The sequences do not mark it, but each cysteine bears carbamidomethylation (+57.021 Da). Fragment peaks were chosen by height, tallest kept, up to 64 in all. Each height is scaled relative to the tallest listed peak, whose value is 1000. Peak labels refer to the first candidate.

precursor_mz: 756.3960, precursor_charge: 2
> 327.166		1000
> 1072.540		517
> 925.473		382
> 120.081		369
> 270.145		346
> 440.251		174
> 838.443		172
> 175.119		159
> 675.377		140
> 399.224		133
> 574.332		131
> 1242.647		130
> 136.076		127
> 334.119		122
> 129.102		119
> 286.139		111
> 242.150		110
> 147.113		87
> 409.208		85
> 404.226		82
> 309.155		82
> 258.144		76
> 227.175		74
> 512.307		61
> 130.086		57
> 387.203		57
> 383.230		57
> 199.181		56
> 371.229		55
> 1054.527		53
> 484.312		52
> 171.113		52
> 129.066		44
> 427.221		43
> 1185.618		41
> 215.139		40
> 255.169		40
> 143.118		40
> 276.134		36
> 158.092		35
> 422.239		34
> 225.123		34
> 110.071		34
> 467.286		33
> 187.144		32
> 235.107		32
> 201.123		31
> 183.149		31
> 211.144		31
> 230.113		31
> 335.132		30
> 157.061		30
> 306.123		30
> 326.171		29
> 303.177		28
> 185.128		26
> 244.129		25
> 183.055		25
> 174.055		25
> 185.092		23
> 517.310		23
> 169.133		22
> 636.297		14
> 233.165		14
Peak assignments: 175.12 [y1 +R], 303.18 [y2 +Q], 404.23 [y3 +T], 517.31 [y4 +L], 574.33 [y5 +G], 675.38 [y6 +T], 838.44 [y7 +Y], 925.47 [y8 +S], 1072.54 [y9 +F], 1185.62 [y10 +L], 1242.65 [y11 +G], 157.06 [b1 +[+27.9949]-Q], 270.15 [b2 +I], 327.17 [b3 +G], 440.25 [b4 +L], 158.09 [y1-NH3], 387.20 [y3-NH3], 1054.53 [y9-H2O], 309.16 [b3-H2O], 422.24 [b4-H2O], 129.07 [a1], 242.15 [a2], 143.12 [internal IG-CO], 171.11 [internal IG], 187.14 [internal LT-CO], 215.14 [internal LT], 230.11 [internal TQ], 235.11 [internal FS], 120.08 [imm F], 136.08 [imm Y]
Likeliest peptide: [+27.9949]-QIGLFSYTGLTQR - highly likely
PTMs: formylation on the N-terminus
Precursor error: -0.4 ppm
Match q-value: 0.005
Order taken from the database: none

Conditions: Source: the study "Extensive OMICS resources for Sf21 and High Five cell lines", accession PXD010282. The study's record names Spodoptera frugiperda and Trichoplusia ni. The sample: strain: Sf21; material: cells; extract: tryptic peptides, high pH reversed-phase prefractionated; method: MaxQuant Andromeda peak list, HCD FTMS. Peptides were generated by digestion with trypsin. Note that fragments of known charge are reported as if singly charged.